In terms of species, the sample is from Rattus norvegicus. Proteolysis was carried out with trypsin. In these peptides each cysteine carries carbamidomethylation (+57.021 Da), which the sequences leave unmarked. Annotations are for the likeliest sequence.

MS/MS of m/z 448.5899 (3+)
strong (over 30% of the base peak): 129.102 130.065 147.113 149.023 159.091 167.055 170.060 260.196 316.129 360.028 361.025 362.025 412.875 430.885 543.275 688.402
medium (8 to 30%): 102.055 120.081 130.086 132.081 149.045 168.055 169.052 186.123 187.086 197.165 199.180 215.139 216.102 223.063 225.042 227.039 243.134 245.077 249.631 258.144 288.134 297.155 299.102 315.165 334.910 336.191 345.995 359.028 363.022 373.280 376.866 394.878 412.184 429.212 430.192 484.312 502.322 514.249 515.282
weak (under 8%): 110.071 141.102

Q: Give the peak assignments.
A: y1 at 147.113, y2 at 260.196, y3 at 373.280, y4 at 502.322, y5 at 688.402, b2 at 186.123, b3 at 315.165, b4 at 430.192, b5 at 543.275, y1-18 at 129.102, y1-17 at 130.086, y4-18 at 484.312, y5-17^2 at 336.191, b3-18 at 297.155, b4-18 at 412.184, a5 at 515.282, int(IWE) at 429.212, E immonium at 102.055, W immonium at 159.091

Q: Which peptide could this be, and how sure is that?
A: GKEDLIWEILK, probability 0.99

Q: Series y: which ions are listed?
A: y1, y2, y3, y4 and y5.

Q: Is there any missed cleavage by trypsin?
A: 1, namely after K2.

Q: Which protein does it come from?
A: Serotransferrin (Tf, P12346), residues 277 to 287; the same sequence is also encoded elsewhere (other genes: 1).

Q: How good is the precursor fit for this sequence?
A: Computed m/z 448.5905, giving -1.3 ppm error.